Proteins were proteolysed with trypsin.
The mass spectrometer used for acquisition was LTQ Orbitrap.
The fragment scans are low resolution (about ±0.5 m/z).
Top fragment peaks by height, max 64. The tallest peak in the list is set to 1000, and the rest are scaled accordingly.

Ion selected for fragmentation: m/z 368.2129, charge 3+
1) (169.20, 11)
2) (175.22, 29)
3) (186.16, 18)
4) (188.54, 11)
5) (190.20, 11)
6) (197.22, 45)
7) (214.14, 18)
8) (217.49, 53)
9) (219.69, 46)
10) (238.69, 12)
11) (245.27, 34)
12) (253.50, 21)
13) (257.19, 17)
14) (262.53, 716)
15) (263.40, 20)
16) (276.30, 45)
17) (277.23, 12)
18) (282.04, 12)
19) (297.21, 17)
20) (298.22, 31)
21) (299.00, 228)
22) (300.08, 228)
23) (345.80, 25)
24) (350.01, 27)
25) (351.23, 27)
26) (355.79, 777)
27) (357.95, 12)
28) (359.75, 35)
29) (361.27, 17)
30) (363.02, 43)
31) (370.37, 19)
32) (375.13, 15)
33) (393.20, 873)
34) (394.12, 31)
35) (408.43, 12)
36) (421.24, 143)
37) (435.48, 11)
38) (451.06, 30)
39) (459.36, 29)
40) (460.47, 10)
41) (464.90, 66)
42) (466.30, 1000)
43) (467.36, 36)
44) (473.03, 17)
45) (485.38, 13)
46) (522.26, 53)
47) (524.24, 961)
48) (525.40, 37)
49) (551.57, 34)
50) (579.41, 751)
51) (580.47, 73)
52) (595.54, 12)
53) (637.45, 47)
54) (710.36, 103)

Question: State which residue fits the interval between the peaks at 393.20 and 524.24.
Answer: Spacing 131.04 -> methionine (M), residue mass 131.04.

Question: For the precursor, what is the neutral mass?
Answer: It comes to 1101.617 Da, via (m/z − 1.00728) × 3.

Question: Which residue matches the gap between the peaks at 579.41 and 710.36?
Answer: They sit 130.95 apart, and that matches methionine (M) (residue mass 131.04).

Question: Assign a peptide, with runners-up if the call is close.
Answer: RIPVIMMSR (0.95)

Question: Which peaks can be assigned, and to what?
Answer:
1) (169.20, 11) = unassigned
2) (175.22, 29) = y1
3) (186.16, 18) = unassigned
4) (188.54, 11) = unassigned
5) (190.20, 11) = unassigned
6) (197.22, 45) = y3^2
7) (214.14, 18) = unassigned
8) (217.49, 53) = unassigned
9) (219.69, 46) = unassigned
10) (238.69, 12) = unassigned
11) (245.27, 34) = unassigned
12) (253.50, 21) = unassigned
13) (257.19, 17) = unassigned
14) (262.53, 716) = y4^2
15) (263.40, 20) = unassigned
16) (276.30, 45) = unassigned
17) (277.23, 12) = unassigned
18) (282.04, 12) = unassigned
19) (297.21, 17) = unassigned
20) (298.22, 31) = unassigned
21) (299.00, 228) = unassigned
22) (300.08, 228) = unassigned
23) (345.80, 25) = unassigned
24) (350.01, 27) = unassigned
25) (351.23, 27) = unassigned
26) (355.79, 777) = b6^2
27) (357.95, 12) = unassigned
28) (359.75, 35) = unassigned
29) (361.27, 17) = unassigned
30) (363.02, 43) = unassigned
31) (370.37, 19) = unassigned
32) (375.13, 15) = unassigned
33) (393.20, 873) = y3
34) (394.12, 31) = y3 13C
35) (408.43, 12) = unassigned
36) (421.24, 143) = b7^2
37) (435.48, 11) = unassigned
38) (451.06, 30) = unassigned
39) (459.36, 29) = unassigned
40) (460.47, 10) = unassigned
41) (464.90, 66) = unassigned
42) (466.30, 1000) = b4
43) (467.36, 36) = b4 13C
44) (473.03, 17) = unassigned
45) (485.38, 13) = unassigned
46) (522.26, 53) = unassigned
47) (524.24, 961) = y4
48) (525.40, 37) = y4 13C
49) (551.57, 34) = unassigned
50) (579.41, 751) = b5
51) (580.47, 73) = b5 13C
52) (595.54, 12) = unassigned
53) (637.45, 47) = y5
54) (710.36, 103) = b6

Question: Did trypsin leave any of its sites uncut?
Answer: Number missed: 1, directly after R1.